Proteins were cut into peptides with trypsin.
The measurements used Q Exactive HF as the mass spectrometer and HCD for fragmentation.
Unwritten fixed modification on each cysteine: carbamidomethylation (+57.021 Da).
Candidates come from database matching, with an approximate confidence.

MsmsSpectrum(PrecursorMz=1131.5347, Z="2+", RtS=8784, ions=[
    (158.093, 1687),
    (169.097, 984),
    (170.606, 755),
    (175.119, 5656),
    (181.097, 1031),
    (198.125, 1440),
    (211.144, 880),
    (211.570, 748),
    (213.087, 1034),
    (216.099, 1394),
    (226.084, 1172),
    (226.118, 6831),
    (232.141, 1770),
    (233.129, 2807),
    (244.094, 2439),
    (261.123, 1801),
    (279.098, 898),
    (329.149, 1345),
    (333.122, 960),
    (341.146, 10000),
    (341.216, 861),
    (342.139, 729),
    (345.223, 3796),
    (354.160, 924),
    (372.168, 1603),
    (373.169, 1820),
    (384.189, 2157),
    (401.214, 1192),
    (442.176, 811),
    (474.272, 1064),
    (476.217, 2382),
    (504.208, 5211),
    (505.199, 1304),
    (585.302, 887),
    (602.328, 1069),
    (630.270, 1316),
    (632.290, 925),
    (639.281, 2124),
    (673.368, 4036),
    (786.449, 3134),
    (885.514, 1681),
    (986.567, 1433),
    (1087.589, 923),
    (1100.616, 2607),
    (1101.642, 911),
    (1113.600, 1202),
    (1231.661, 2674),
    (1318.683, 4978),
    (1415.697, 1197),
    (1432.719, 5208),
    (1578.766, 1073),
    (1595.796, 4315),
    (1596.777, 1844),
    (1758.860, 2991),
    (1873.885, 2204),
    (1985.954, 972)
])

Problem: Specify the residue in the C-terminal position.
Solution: That is arginine (R).

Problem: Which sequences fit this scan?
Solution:
1. YPQDYYNSMNTVLAQELGR - 99%

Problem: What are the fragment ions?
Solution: 341.15 internal PQD, 226.12 internal PQ, 175.12 y1, 504.21 b4, 1432.72 y13, 1318.68 y12, 1595.80 y14, 673.37 y6, 345.22 y3, 786.45 y7, 1758.86 y15, 233.13 a2, 1231.66 y11, 1100.62 y10, 244.09 internal QD, 476.22 a4, 1873.89 y16, 261.12 b2, 232.14 y2, 158.09 y1-NH3, 885.51 y8, 198.13 internal PQ-CO, 986.57 y9, 216.10 internal NT, 329.15 internal AQE, 1415.70 y13-NH3, 1578.77 y14-NH3, 602.33 y5, 474.27 y4, 333.12 internal NSM, 279.10 internal DY, 585.30 y5-NH3

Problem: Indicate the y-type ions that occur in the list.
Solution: y1, y2, y3, y4, y5, y6, y7, y8, y9, y10, y11, y12, y13, y14, y15 and y16.

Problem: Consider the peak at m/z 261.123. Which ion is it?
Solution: Ion b2 is the peak at m/z 261.123: the first 2 residues (YP), charge 1+.

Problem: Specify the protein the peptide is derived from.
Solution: Dynein axonemal heavy chain 7 (CHLRE_02g141606v5, A0A2K3E486), residues 3900 to 3918 (shared; other genes: 1).